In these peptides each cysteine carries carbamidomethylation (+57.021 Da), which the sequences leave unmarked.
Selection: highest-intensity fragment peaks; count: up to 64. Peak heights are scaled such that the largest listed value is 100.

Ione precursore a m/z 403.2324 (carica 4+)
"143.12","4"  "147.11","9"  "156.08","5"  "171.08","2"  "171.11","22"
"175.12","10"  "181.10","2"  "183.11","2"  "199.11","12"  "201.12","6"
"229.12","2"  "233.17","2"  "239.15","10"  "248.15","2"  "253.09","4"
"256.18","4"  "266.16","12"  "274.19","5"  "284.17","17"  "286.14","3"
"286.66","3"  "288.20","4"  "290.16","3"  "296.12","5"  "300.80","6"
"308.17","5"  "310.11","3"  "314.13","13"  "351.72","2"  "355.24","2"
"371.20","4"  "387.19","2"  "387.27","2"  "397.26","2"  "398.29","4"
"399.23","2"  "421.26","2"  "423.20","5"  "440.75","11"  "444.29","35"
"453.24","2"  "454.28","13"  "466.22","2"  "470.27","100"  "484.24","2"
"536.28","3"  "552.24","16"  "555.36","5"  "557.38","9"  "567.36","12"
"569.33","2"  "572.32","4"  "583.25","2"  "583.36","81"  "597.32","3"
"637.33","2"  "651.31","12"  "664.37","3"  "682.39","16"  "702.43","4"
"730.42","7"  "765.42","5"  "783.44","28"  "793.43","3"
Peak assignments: int(IG-28) at 143.12 | y1 at 147.11 | int(IG) at 171.11 | int(PT-18) at 181.10 | int(PT) at 199.11 | int(DL-28) at 201.12 | int(DL) at 229.12 | b2-17 at 239.15 | b2 at 256.18 | y2-18 at 266.16 | y2 at 284.17 | int(DIG) at 286.14 | int(PTD-18) at 296.12 | int(GLH) at 308.17 | int(PTD) at 314.13 | b3 at 355.24 | int(RVD) at 371.20 | int(TDIG) at 387.19 | y3 at 397.26 | int(IGLH) at 421.26 | y8(2+) at 440.75 | b4-17 at 453.24 | y4 at 454.28 | b4 at 470.27 | a5 at 555.36 | y5 at 567.36 | b5 at 583.36 | int(PTDIGL) at 597.32 | y6-18 at 664.37 | y6 at 682.39 | a6 at 702.43 | b6 at 730.42 | y7-18 at 765.42 | y7 at 783.44
Match: VRVDLFPTDIGLHK
Probability: 99%
Other candidates: none close
Monoisotopic mass: 1608.8988 Da
Cleavages seen: 12 of 13
Protein's organism: Rattus norvegicus
Order not fixed by the main ion series: V1-R2

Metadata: The origin of the sample is Rattus norvegicus. Conditions of this sample: strain: Sprague-Dawley; material: liver; treatment: disulfiram; dose: 100 mg/kg body weight; medium: standard diet; time: 12 weeks. Proteins were proteolysed with trypsin. Fragment spectra were generated by HCD and measured on Q Exactive.